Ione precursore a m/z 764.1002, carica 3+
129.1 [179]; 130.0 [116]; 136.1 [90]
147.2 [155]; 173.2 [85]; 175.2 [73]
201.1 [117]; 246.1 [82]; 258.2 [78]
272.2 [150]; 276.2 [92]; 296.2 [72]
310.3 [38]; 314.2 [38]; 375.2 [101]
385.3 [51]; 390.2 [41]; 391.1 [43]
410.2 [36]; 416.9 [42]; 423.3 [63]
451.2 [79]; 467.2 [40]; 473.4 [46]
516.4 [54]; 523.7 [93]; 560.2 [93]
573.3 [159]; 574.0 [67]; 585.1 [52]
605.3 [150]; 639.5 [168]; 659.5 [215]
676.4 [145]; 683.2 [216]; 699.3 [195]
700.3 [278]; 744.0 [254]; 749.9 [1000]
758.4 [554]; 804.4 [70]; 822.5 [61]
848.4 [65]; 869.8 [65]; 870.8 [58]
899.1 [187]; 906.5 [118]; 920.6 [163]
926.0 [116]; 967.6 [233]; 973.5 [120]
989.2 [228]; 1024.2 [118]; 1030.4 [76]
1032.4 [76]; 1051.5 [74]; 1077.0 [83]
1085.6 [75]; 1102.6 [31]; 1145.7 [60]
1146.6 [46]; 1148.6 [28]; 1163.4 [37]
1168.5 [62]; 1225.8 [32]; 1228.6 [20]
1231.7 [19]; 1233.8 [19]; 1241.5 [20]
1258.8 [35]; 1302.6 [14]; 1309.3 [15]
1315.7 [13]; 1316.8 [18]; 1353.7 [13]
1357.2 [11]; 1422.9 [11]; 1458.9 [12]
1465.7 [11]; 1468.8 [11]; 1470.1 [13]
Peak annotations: 147.2 [y1 +K] | 276.2 [y2 +E] | 375.2 [y3 +V] | 310.3 [y5^2+ +ED] | 676.4 [y6 +G] | 804.4 [y7 +K] | 1032.4 [y9 +GK[Carbamyl]] | 920.6 [y17^2+] | 989.2 [y18^2+ +H] | 201.1 [b2 +VT] | 314.2 [b3 +I] | 451.2 [b4 +H] | 390.2 [b7^2+ +TAR] | 467.2 [b9^2+ +PG] | 523.7 [b10^2+ +I] | 1258.8 [b12 +VI] | 1315.7 [b13 +G] | 744.0 [b14^2+ +K[Carbamyl]] | 639.5 [b18^3+] | 129.1 [y1-H2O] | 258.2 [y2-H2O] | 296.2 [b3-H2O] | 605.3 [b6-H2O] | 173.2 [a2] | 423.3 [a4] | 573.3 [y10^2+ or b11^2+] | 699.3 [y13-NH3^2+ or y13-H2O^2+] | 758.4 [parent-H2O^3+]
First choice: VTIHTARPGIVIGK[Carbamyl]KGEDVEK [90%]
Modified residues: carbamylation on K14
Calculated mass: 2289.2805 Da
Precursor mass error: -0.7 ppm
Backbone bonds with an ion: 14 of 20
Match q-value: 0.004
Neutral mass: 2289.279 Da

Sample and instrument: Protease for the digest: trypsin. Instrument = Orbitrap Fusion; fragmentation = HCD. Fragment masses are of low resolution, good to about 0.5 m/z.